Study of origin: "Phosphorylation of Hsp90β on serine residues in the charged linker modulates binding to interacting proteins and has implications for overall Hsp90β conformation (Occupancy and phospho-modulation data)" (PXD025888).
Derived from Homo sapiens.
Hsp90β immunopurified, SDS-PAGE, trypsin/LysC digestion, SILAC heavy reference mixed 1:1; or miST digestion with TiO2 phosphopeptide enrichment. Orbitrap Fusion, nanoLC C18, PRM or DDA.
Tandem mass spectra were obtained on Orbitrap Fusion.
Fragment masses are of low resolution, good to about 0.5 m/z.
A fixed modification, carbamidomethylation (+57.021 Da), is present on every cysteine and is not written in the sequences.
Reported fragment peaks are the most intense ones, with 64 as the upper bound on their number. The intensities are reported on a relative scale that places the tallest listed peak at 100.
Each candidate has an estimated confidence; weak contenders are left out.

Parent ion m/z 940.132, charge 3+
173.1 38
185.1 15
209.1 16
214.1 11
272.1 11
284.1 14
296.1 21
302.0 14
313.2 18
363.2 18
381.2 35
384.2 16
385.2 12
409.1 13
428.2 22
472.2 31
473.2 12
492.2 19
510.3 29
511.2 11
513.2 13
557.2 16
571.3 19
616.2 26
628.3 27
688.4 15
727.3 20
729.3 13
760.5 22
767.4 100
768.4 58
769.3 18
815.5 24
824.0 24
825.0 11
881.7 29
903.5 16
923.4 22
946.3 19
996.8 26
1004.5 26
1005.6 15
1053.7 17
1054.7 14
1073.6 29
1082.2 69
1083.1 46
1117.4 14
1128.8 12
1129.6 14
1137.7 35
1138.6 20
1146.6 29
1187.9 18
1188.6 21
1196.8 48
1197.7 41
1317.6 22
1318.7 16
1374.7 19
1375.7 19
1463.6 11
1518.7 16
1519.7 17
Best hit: EPSITQGNTEDQGSGPSETK(+8)PVVSISR(+10) - firm, 99%
Theoretical neutral mass: 2817.3747 Da | Bonds covered: 16 of 26 | Protein match: Conserved oligomeric Golgi complex subunit 2 (COG2, Q14746) | Measured neutral mass: 2817.374 Da
Ion assignments:
173.1 38 n/a
185.1 15 y1
209.1 16 b2-H2O
214.1 11 n/a
272.1 11 y2
284.1 14 n/a
296.1 21 b3-H2O
302.0 14 n/a
313.2 18 n/a
363.2 18 n/a
381.2 35 n/a
384.2 16 y7++
385.2 12 n/a
409.1 13 b4-H2O
428.2 22 n/a
472.2 31 y4
473.2 12 y4 M+1
492.2 19 n/a
510.3 29 b5-H2O
511.2 11 b5-H2O M+1
513.2 13 n/a
557.2 16 n/a
571.3 19 y5
616.2 26 n/a
628.3 27 a6
688.4 15 n/a
727.3 20 n/a
729.3 13 n/a
760.5 22 n/a
767.4 100 y7
768.4 58 y7 M+1
769.3 18 n/a
815.5 24 n/a
824.0 24 y16++
825.0 11 n/a
881.7 29 y17++
903.5 16 y8
923.4 22 n/a
946.3 19 y18++
996.8 26 y19++
1004.5 26 y9
1005.6 15 y9 M+1
1053.7 17 y20++
1054.7 14 n/a
1073.6 29 n/a
1082.2 69 y21++
1083.1 46 n/a
1117.4 14 n/a
1128.8 12 n/a
1129.6 14 n/a
1137.7 35 n/a
1138.6 20 n/a
1146.6 29 n/a
1187.9 18 n/a
1188.6 21 n/a
1196.8 48 y23++
1197.7 41 n/a
1317.6 22 y12 or b26++
1318.7 16 n/a
1374.7 19 y13
1375.7 19 y13 M+1
1463.6 11 n/a
1518.7 16 y15
1519.7 17 y15 M+1